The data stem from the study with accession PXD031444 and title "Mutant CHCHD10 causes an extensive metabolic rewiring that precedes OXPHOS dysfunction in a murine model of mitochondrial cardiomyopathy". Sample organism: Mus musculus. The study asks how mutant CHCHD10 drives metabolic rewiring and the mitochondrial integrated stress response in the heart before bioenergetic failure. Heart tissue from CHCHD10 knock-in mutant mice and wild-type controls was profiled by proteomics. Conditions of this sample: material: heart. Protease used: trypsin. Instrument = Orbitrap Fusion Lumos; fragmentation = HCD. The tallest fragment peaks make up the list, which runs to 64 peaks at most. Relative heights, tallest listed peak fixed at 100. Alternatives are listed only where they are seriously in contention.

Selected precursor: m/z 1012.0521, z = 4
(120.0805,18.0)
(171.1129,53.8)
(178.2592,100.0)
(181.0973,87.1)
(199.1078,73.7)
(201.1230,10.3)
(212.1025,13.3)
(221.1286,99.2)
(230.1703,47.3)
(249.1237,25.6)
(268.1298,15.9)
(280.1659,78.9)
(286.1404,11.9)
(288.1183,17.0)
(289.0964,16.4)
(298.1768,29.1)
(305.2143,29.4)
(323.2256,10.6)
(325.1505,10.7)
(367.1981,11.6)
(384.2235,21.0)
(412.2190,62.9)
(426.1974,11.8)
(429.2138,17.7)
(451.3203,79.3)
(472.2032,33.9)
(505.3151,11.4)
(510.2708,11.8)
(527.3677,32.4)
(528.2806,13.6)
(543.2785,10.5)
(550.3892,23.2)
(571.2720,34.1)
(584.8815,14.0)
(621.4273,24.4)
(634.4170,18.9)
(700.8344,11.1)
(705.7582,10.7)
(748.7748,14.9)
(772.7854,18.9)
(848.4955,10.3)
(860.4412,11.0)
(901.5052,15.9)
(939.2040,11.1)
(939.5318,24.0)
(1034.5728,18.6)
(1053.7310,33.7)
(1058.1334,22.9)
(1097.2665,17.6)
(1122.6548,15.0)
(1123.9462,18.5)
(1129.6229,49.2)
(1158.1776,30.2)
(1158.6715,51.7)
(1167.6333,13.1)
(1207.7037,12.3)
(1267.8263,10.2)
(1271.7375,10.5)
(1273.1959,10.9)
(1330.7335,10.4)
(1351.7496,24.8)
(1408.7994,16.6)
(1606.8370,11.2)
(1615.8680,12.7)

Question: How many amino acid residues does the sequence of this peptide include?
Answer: Residues: 29.

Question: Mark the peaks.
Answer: 451.32 = y1 +K(+304.21), 550.39 = y2 +V, 621.43 = y3 +A, 1053.73 = y4 +K(+304.21), 527.37 = y4(2+), 584.88 = y5(2+) +D, 1267.83 = y6 +V, 634.42 = y6(2+), 1058.13 = y11(2+), 705.76 = y11(3+), 1122.65 = y12(2+) +E, 748.77 = y12(3+), 1158.18 = y13(2+) +A, 1207.70 = y14(2+) +V, 1271.74 = y15(2+) +Q, 1351.75 = y16(2+) +C(+57.02), 901.51 = y16(3+), 939.20 = y17(3+) +I, 249.12 = b2 +TF, 429.21 = b4-18, 528.28 = b5-18, 221.13 = a2, 268.13 = internal PST-18, 280.17 = internal PTV-18, 286.14 = internal PST, 288.12 = internal TGE, 298.18 = internal PTV, 412.22 = internal PTVN, 472.20 = internal PSTGE, 571.27 = internal PSTGEV, 120.08 = immonium F, 305.21 = whole tag, 939.53 = y17(3+) isotope, 1158.67 = y13(2+) isotope

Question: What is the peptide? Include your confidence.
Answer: TFPTVNPSTGEVIC(+57.02)QVAEGNK(+304.21)EDVDK(+304.21)AVK(+304.21), probability 0.99

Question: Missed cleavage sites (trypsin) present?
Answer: The enzyme failed to cut after K21 and K26, giving a count of 2.

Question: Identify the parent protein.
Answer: Aldehyde dehydrogenase, mitochondrial (Aldh2, P47738), residues 55 to 83.